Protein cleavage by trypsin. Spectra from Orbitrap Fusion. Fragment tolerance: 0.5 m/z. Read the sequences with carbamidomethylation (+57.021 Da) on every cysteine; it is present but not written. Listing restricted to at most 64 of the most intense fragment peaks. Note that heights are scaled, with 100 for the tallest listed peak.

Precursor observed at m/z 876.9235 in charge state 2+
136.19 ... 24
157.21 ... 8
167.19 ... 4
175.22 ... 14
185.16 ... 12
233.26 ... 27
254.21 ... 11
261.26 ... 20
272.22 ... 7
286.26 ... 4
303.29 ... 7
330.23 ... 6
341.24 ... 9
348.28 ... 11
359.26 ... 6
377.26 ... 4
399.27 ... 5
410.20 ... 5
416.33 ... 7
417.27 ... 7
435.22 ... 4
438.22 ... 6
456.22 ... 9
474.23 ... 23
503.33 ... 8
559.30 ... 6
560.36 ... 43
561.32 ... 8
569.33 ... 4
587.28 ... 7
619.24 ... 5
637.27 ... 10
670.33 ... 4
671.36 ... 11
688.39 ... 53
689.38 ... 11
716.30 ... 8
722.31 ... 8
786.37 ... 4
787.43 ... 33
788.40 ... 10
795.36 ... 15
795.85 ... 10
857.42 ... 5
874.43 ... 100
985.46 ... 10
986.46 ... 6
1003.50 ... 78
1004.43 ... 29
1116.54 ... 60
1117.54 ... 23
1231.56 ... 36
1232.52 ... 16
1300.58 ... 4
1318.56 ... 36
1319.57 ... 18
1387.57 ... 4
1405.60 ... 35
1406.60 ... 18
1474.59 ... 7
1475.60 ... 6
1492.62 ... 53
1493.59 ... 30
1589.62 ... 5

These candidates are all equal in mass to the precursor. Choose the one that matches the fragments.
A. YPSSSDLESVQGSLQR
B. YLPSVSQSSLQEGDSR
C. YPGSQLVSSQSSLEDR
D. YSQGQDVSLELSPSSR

YPSSSDLESVQGSLQR, option A. A count of matched b and y ions gives 22 for A, 6 for B, 6 for C and 3 for D.

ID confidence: confident
Assignments:
- y1-H2O, 157.21
- y1, 175.22
- a2, 233.26
- b2, 261.26
- y2-NH3, 286.26
- y2, 303.29
- b3-H2O, 330.23
- b3, 348.28
- y3-NH3, 399.27
- y3, 416.33
- b4, 435.22
- y4, 503.33
- y5, 560.36
- y5 13C, 561.32
- b6-H2O, 619.24
- b6, 637.27
- y6-H2O, 670.33
- y6-NH3, 671.36
- y6, 688.39
- y6 13C, 689.38
- a7, 722.31
- y15-H2O(2+), 786.37
- y7, 787.43
- y7 13C, 788.40
- y15(2+), 795.36
- y8-NH3, 857.42
- y8, 874.43
- y9-H2O, 985.46
- y9, 1003.50
- y9 13C, 1004.43
- y10, 1116.54
- y10 13C, 1117.54
- y11, 1231.56
- y12-H2O, 1300.58
- y12, 1318.56
- y13-H2O, 1387.57
- y13, 1405.60
- y13 13C, 1406.60
- y14-H2O, 1474.59
- y14, 1492.62
- y14 13C, 1493.59
- y15, 1589.62